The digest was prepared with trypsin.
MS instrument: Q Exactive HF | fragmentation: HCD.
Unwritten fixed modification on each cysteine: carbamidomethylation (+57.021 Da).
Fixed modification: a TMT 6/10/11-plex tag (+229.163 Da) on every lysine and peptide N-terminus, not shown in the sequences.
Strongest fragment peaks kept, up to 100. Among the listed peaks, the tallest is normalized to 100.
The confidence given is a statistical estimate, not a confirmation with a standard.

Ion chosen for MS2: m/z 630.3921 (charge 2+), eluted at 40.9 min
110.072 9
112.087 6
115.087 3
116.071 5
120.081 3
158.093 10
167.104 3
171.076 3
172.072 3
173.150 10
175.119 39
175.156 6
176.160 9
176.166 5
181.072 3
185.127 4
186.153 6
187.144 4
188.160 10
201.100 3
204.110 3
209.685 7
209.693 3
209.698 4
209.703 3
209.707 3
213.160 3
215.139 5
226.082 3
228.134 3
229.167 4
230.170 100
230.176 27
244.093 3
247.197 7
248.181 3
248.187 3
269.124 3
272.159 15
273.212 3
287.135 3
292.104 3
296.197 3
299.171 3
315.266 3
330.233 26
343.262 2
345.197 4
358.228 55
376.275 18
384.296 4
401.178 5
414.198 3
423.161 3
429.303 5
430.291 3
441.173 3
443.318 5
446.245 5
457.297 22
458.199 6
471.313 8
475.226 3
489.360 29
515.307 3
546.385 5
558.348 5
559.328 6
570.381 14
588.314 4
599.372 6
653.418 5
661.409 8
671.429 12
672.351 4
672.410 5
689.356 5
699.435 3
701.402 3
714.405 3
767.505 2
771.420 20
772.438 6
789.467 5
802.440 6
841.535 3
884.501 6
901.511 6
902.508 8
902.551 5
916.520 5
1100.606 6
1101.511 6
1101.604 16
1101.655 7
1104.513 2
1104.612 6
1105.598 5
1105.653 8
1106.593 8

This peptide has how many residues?
The peptide is 7 residues long.

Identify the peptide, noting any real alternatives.
QLQGDLK
P(correct): 95%

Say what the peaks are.
intact tag at 230.170, LQG internal at 299.171, a1 at 330.233, b1 at 358.228, y1 at 376.275, LQGD internal at 414.198, a2 at 443.318, b2 at 471.313, y2 at 489.360, b3 at 599.372, y4 at 661.409, b5 at 771.420, y5-NH3 at 772.438, y5 at 789.467, b6 at 884.501, y6 at 902.551

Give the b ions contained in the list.
b1, b2, b3, b5 and b6.

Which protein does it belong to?
Zinc finger CCCH-type with G patch domain-containing protein (ZGPAT, Q8N5A5), residues 38 to 44.

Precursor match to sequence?
The m/z calculates to 630.3898, so the error is +3.6 ppm.

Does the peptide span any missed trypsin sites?
None.